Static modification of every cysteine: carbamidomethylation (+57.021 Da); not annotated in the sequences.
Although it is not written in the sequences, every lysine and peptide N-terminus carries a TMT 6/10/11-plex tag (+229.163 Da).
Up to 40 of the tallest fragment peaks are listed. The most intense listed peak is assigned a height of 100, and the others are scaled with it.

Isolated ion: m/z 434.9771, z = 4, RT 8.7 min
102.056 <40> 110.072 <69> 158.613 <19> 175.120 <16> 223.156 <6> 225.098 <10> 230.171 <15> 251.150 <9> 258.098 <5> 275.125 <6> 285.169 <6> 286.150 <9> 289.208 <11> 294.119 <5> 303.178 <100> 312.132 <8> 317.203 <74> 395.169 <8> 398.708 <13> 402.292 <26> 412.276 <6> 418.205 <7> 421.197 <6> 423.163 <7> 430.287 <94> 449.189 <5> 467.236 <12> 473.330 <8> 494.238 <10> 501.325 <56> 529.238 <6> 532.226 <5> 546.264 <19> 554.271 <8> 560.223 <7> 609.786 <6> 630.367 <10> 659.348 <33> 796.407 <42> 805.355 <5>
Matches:
* SLAESSHHLQDQR | almost certain, 99%
Modified residues: only the fixed ones | Error: -0.7 ppm | Intensity explained: 92% | Backbone bonds with an ion: 11 of 12 | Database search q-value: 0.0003 | Protein: Plakophilin-3 (PKP3, A0A8V0ZFK0) | Location: 362-374 | Organism: Gallus gallus | Precursor neutral mass: 1735.879 Da | Order not shown by the fragments: none
Ions assigned:
immonium E	102.056
immonium H	110.072
y1	175.120
internal-HL-28	223.156
internal-SH	225.098
whole tag	230.171
internal-HL	251.150
internal-HH	275.125
y2-18	285.169
y2-17	286.150
a1	289.208
internal-SSH-18	294.119
y2	303.178
internal-SSH	312.132
b1	317.203
y6^2	398.708
a2	402.292
b2-18	412.276
y3	418.205
b2	430.287
internal-SSHH	449.189
y7^2	467.236
a3	473.330
internal-HLQD	494.238
b3	501.325
y4-17	529.238
y4	546.264
y9^2	554.271
y10-18^2	609.786
b4	630.367
y5	659.348
y6	796.407

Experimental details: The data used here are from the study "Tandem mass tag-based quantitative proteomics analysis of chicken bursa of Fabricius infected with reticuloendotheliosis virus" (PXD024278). In terms of species, the sample is from Gallus gallus. Experimental condition: strain: specific-pathogen-free chicken; material: bursa of Fabricius; fraction: 5. The enzyme used for digestion was trypsin. Recorded with HCD fragmentation (instrument: Q Exactive Plus).